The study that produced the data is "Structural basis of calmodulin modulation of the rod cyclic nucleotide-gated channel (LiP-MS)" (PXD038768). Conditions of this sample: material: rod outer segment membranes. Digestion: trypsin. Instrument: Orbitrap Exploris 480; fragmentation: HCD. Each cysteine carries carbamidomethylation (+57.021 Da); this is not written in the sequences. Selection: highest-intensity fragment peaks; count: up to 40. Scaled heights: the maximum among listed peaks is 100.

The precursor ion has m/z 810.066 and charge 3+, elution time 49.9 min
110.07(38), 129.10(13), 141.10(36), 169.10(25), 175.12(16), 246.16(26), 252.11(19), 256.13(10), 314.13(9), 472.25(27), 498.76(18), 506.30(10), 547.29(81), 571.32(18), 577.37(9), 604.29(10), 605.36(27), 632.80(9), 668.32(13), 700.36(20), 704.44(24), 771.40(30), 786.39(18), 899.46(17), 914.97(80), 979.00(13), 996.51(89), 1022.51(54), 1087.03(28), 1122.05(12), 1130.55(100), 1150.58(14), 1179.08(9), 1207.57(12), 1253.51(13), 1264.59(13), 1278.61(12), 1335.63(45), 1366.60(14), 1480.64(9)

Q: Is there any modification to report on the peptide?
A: Nope.

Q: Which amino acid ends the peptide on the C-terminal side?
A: Arginine, i.e. R.

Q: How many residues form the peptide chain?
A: Residue count: 23.

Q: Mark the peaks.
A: 175.12 y1; 246.16 y2; 472.25 y4; 571.32 y5; 700.36 y6; 771.40 y7; 899.46 y8; 996.51 y9; 498.76 y9²⁺; 547.29 y10²⁺; 1150.58 y11; 914.97 y17²⁺; 979.00 y18²⁺; 1022.51 y19²⁺; 1087.03 y20²⁺; 1130.55 y21²⁺; 1179.08 y22²⁺; 786.39 y22³⁺; 169.10 b2; 256.13 b3; 1207.57 b11; 604.29 b11²⁺; 1278.61 b12; 1335.63 b13; 668.32 b13²⁺; 1122.05 y21-NH3²⁺; 141.10 a2; 314.13 internal PSE

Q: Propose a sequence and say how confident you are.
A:
1) APSESQPRPQEAGPPQAEVPEAR	confident, 99%